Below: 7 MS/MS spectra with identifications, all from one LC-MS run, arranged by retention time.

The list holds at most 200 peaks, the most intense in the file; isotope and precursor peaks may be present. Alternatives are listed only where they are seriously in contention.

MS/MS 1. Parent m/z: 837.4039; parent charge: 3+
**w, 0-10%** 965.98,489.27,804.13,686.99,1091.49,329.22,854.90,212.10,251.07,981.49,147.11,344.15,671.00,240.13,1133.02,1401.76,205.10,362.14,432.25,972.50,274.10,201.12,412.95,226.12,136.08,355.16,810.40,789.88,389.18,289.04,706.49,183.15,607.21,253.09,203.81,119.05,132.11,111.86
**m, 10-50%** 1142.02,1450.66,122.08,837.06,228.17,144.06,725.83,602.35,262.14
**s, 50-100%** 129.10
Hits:
1. VKTMEVDEKPQEDYTDIGGLDK | fairly confident, 90%
Monoisotopic mass: 2509.1894 Da
Precursor error: +0.2 ppm
Matched intensity: 66%
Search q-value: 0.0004
Interpreted peaks:
ion	m/z
y1	147.11
y2	262.14
y4	432.25
y5	489.27
y6	602.35
y9	981.49
y13	1450.66
y13^2+	725.83
y14^2+	789.88
y19^2+	1091.49
y20^2+	1142.02
b2	228.17
b3	329.22
y1-18	129.10
y20-18^2+	1133.02
internal PQ	226.12
internal EVD	344.15
internal PQE	355.16
internal TME	362.14
immonium Y	136.08

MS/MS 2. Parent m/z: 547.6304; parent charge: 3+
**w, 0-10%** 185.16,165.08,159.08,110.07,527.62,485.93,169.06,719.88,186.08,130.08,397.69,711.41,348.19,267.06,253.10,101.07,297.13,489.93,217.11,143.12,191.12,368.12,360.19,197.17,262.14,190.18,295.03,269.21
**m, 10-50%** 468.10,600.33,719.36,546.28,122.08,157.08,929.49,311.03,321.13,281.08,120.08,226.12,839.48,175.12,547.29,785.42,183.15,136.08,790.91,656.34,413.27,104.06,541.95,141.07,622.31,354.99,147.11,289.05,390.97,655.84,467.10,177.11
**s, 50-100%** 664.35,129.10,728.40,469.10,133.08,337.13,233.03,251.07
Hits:
1. ANKQNRPLPNWFR | confident, 99%
Monoisotopic mass: 1639.8695 Da
Precursor error: -0.1 ppm
Matched intensity: 32%
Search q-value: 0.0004
Interpreted peaks:
ion	m/z
y1	175.12
y4	622.31
y5	719.36
y5^2+	360.19
y7	929.49
y9^2+	600.33
y10^2+	664.35
y11^2+	728.40
y11^3+	485.93
y12^2+	785.42
y10-17^2+	655.84
y11-17^2+	719.88
b2-17	169.06
b6-17^2+	348.19
prec-17^3+	541.95
immonium Q	101.07
immonium F	120.08
y10-17^2+ 13C	656.34

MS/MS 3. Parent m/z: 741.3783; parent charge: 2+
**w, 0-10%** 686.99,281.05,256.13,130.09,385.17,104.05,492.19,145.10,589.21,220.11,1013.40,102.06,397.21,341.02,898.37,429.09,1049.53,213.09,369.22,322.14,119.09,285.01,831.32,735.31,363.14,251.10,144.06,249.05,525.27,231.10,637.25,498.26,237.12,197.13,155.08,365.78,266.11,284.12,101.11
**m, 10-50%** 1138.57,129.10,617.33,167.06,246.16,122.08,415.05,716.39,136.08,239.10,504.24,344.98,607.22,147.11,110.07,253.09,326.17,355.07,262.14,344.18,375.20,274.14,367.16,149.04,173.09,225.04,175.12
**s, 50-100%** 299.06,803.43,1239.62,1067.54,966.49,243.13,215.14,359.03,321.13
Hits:
1. IETATYSVLEEAR | confident, 99%
Monoisotopic mass: 1480.7409 Da
Precursor error: +0.7 ppm
Matched intensity: 55%
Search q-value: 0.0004
From protein: Isopropylmalate dehydrogenase-like domain-containing protein (GSPATT00025896001, A0EE35)
Protein's organism: Paramecium tetraurelia
Interpreted peaks:
ion	m/z
y1	175.12
y2	246.16
y3	375.20
y4	504.24
y5	617.33
y6	716.39
y7	803.43
y8	966.49
y9	1067.54
y10	1138.57
y11	1239.62
b2	243.13
b3	344.18
y9-18	1049.53
y9-18^2+	525.27
b3-18	326.17
b4-18	397.21
b5-18	498.26
a2	215.14
internal TA-28	145.10
internal TA-18	155.08
internal TA	173.09
internal ET-18	213.09
internal ET	231.10
internal YS	251.10
internal TAT-18	256.13
internal TAT	274.14
immonium E	102.06
immonium Y	136.08

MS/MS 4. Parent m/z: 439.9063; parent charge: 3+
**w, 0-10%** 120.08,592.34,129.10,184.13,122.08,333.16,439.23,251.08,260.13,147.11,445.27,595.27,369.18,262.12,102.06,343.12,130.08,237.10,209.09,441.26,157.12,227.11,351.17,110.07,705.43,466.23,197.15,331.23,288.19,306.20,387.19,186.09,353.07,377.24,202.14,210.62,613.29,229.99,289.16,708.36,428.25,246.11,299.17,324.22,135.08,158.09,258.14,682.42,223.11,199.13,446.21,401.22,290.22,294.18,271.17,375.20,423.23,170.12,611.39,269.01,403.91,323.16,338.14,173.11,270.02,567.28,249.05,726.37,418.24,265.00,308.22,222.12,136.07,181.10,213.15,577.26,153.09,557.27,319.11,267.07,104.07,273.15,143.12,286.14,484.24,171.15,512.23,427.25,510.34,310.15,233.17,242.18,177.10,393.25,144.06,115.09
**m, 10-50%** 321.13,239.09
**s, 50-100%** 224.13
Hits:
1. EKEPEIFNAIK | fairly confident, 90%
Monoisotopic mass: 1316.6976 Da
Precursor error: -0.4 ppm
Matched intensity: 13%
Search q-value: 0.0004
Interpreted peaks:
ion	m/z
y1	147.11
y3	331.23
y4	445.27
y5	592.34
y6	705.43
b2	258.14
b3	387.19
b4	484.24
b5	613.29
b6	726.37
y4-17	428.25
b3-18	369.18
b4-18	466.23
b5-18	595.27
b6-18	708.36
a1	102.06
immonium F	120.08

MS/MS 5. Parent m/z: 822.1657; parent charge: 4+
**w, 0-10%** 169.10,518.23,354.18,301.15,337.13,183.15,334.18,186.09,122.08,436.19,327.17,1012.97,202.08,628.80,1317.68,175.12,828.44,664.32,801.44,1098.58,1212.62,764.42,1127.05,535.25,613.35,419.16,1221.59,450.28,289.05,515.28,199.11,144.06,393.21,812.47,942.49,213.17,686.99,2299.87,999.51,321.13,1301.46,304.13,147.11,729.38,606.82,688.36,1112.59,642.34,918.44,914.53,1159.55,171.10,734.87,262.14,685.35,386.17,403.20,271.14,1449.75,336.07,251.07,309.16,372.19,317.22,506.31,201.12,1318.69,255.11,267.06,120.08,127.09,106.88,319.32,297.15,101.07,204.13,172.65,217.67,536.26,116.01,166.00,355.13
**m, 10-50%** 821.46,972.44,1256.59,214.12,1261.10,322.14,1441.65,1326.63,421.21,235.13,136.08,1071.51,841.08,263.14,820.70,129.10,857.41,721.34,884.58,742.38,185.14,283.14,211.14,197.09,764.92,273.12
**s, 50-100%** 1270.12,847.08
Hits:
1. VNSAYVIPTSTKVDVNGVNAGQVDDEYFKR | confident, 99%
Monoisotopic mass: 3284.6313 Da
Precursor error: +0.7 ppm
Matched intensity: 64%
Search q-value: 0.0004
From protein: 60S ribosomal protein L6 (GSPATT00009655001, A0CRC3)
Protein's organism: Paramecium tetraurelia
Interpreted peaks:
ion	m/z
y1	175.12
y3	450.28
y4	613.35
y5	742.38
y6	857.41
y7	972.44
y8	1071.51
y8^2+	536.26
y10	1256.59
y10^2+	628.80
y11^2+	664.32
y12	1441.65
y12^2+	721.34
y18^2+	1012.97
y22^2+	1221.59
y23^2+	1270.12
y23^3+	847.08
b2	214.12
b3	301.15
b4	372.19
b5	535.25
y23-18^2+	1261.10
y24-18^2+	1317.68
b2-17	197.09
b3-18	283.14
b4-18	354.18
b5-17	518.23
b7-18	729.38
internal IP-28	183.15
internal PT	199.11
internal NS	202.08
internal IP	211.14
internal NSA-18	255.11
internal YV	263.14
internal VNG	271.14
internal NSA	273.12
internal SAY-18	304.13
internal SAY	322.14
internal AYV	334.18
internal DVNG	386.17
internal SAYV	421.21
internal NSAY	436.19
internal PTSTK	515.28
immonium Q	101.07
immonium F	120.08
immonium Y	136.08

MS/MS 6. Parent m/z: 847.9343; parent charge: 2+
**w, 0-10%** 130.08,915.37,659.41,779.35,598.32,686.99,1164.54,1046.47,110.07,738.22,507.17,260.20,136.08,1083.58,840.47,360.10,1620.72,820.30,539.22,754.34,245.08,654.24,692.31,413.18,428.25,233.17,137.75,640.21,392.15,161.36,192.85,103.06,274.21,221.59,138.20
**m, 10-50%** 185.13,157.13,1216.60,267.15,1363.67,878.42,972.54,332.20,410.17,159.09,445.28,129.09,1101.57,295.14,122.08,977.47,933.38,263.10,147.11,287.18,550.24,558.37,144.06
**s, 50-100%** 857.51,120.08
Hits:
1. AIFFDEDPTTINAIK | confident, 99%
Monoisotopic mass: 1693.8563 Da
Precursor error: -1.3 ppm
Matched intensity: 69%
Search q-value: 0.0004
From protein: Alpha-tubulin,putative (alphaPT7, Q3SEF9)
Protein's organism: Paramecium tetraurelia
Interpreted peaks:
ion	m/z
y1	147.11
y2	260.20
y4	445.28
y5	558.37
y6	659.41
y8	857.51
y9	972.54
y10	1101.57
y11	1216.60
y12	1363.67
b2	185.13
b3	332.20
y4-17	428.25
y8-17	840.47
y10-18	1083.58
a2	157.13
internal DE	245.08
internal FF-28	267.15
internal FF	295.14
internal DED	360.10
internal FDE	392.15
internal FFD	410.17
internal FFDE	539.22
internal PTTINA	598.32
immonium F	120.08

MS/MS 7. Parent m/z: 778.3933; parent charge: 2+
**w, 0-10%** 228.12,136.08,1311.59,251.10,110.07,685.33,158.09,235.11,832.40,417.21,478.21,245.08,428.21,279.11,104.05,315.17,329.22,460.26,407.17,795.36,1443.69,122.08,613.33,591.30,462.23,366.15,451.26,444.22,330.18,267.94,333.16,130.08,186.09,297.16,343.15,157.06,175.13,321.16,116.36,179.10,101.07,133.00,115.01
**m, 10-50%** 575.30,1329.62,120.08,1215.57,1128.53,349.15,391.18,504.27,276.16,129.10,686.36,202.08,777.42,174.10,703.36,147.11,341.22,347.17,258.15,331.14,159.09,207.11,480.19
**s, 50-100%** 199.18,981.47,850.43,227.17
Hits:
1. ILNSFMFQALDEK | confident, 99%
Monoisotopic mass: 1554.7752 Da
Precursor error: -2.0 ppm
Matched intensity: 80%
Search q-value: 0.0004
Interpreted peaks:
ion	m/z
y1	147.11
y2	276.16
y3	391.18
y4	504.27
y5	575.30
y6	703.36
y7	850.43
y9	1128.53
y10	1215.57
y11	1329.62
b2	227.17
b3	341.22
b8	981.47
y1-18	129.10
y2-18	258.15
y7-17^2+	417.21
y11-18	1311.59
a2	199.18
internal NS	202.08
internal SF-28	207.11
internal SF	235.11
internal DE	245.08
internal FM	279.11
internal LNS-18	297.16
internal LNS	315.17
internal NSF-18	331.14
internal FQA	347.17
internal NSF	349.15
internal SFM	366.15
internal MFQ	407.17
internal FQAL	460.26
internal MFQA	478.21
internal NSFM	480.19
immonium Q	101.07
immonium M	104.05
immonium F	120.08

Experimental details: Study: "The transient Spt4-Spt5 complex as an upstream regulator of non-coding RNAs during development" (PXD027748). The origin of the sample is Paramecium tetraurelia. The sample: material: whole-cell extract; time: beginning of sexual cycle (meiosis); medium: WGP medium, then starved; extract: anti-FLAG immunoprecipitate. Proteins were subjected to digestion with trypsin. What were the spectra measured on? Q Exactive.